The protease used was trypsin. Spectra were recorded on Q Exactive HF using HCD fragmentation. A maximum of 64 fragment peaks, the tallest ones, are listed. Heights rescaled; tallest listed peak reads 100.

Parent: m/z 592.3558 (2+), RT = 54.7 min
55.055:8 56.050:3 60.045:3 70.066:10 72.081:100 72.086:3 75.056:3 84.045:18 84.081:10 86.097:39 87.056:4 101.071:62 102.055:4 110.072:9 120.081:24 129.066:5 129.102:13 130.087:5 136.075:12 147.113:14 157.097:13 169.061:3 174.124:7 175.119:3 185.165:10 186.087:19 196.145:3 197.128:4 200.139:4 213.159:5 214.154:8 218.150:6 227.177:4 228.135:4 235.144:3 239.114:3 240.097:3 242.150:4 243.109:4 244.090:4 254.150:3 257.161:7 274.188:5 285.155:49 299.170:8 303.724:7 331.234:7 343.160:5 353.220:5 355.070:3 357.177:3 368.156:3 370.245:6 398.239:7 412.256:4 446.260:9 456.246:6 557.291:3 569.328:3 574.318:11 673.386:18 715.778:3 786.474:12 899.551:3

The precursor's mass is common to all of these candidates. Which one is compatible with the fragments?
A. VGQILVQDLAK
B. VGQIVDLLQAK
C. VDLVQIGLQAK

A (VGQILVQDLAK).

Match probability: 99%
Annotated peaks:
72.08: immonium V
84.05: immonium Q-NH3
84.08: immonium K-NH3
86.10: immonium L/I
101.07: immonium Q
129.10: a2
130.09: y1-NH3
147.11: y1
157.10: b2
185.17: int(LV-CO)
186.09: int(GQ)
200.14: y2-H2O
213.16: int(LV)
214.15: int(QI-CO)
218.15: y2
227.18: int(IL)
228.14: int(VQ)
242.15: int(QI)
244.09: int(QD)
257.16: a3
285.16: b3
299.17: int(GQI)
331.23: y3
343.16: int(VQD)
357.18: int(QDL)
370.25: a4
398.24: b4
412.26: int(GQIL)
446.26: y4
456.25: int(LVQD)
557.29: y5-NH3
574.32: y5
673.39: y6
786.47: y7
899.55: y8